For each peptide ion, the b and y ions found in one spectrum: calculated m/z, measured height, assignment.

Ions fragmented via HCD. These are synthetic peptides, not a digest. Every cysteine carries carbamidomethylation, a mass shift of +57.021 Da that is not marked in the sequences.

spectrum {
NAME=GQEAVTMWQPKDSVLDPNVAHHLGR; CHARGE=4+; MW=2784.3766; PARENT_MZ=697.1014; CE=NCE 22
# mz,int,Annotation
175.119,2,y1
186.087,59,b2
315.130,25,b3
386.167,21,b4
485.235,19,b5
500.775,39,y9 2+
558.289,4,y10 2+
585.648,10,y16 3+
614.831,3,y11 2+
619.342,5,y5
628.334,8,y17 3+
690.361,37,y18 3+
717.324,3,b7
734.041,27,y19 3+
767.723,98,y20 3+
789.448,14,y7
800.746,61,y21 3+
824.425,70,y22 3+
867.439,100,y23 3+
877.968,7,y16 2+
1000.544,4,y9
}

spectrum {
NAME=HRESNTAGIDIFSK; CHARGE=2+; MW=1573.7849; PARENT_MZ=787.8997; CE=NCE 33
# mz,int,Annotation
147.113,13,y1
234.145,38,y2
294.167,5,b2
381.213,30,y3
398.688,6,b7 2+
423.210,1,b3
427.199,12,b8 2+
483.741,7,b9 2+
494.297,17,y4
510.242,2,b4
541.255,100,b10 2+
597.797,17,b11 2+
609.324,8,y5
624.285,3,b5
671.331,8,b12 2+
714.847,6,b13 2+
719.370,2,y13 2+
722.408,1,y6
725.333,3,b6
796.370,7,b7
850.467,2,y8
853.391,9,b8
951.515,1,y9
966.475,8,b9
1081.502,63,b10
1152.589,1,y11
1194.586,12,b11
1281.632,2,y12
1341.655,11,b12
1428.687,2,b13
1437.733,1,y13
}

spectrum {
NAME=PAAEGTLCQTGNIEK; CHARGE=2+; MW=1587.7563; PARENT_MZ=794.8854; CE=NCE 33
# mz,int,Annotation
147.113,26,y1
169.097,100,b2
240.134,78,b3
276.155,20,y2
369.177,42,b4
389.239,11,y3
426.198,9,b5
527.246,14,b6
560.304,25,y5
640.330,12,b7
661.352,32,y6
789.410,11,y7
949.441,52,y8
1062.525,35,y9
1163.573,19,y10
1220.594,59,y11
1349.637,27,y12
1420.674,29,y13
1491.711,11,y14
}